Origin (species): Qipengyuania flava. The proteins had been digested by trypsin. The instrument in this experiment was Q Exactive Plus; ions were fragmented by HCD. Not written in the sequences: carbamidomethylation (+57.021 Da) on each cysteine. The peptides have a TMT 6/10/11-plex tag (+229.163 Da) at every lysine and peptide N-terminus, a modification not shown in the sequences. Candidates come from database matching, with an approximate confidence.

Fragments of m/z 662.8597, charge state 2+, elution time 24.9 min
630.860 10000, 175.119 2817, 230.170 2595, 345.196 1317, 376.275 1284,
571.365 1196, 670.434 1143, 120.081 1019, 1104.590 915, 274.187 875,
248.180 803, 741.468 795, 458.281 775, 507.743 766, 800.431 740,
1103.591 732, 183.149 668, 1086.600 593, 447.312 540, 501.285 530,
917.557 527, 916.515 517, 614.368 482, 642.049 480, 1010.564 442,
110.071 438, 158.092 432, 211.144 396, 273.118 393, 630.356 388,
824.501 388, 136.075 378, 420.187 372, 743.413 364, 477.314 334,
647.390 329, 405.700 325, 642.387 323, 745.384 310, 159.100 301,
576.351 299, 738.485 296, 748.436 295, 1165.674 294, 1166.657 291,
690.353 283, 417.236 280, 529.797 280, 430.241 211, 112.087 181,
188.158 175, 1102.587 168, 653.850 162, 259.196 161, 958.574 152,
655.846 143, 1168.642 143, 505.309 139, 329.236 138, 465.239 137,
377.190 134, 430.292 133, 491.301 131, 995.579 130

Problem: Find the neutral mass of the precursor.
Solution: 1323.705 Da, which is the difference m/z − 1.00728 multiplied by 2.

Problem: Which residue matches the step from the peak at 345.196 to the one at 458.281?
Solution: The gap amounts to 113.085; the matching residue is leucine or isoleucine (L/I) at residue mass 113.084.

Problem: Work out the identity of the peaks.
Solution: y1 at 175.119, b1 at 345.196, b2 at 458.281, b3 at 571.365, b4 at 670.434, b5 at 741.468, y1-NH3 at 158.092, y2-NH3 at 273.118, y3-NH3 at 420.187, y6-CH4SO at 690.353, b6-CH4SO at 824.501, b8-CH4SO at 1086.600, prec-CH4SO++ at 630.860, prec-H2O++ at 653.850, Imm-R-NH3 at 112.087, Imm-F at 120.081, cleaved tag at 230.170

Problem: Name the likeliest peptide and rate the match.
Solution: DLLVAM(ox)FDR, probability 0.99

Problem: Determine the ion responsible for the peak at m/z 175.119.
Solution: The ion observed at m/z 175.119 is y1. It represents the last residue (R), charge 1+.

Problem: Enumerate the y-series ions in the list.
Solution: y1.

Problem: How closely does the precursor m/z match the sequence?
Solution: That is an error of -0.8 ppm, since the calculated m/z is 662.8603.

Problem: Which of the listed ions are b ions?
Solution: b1, b2, b3, b4 and b5.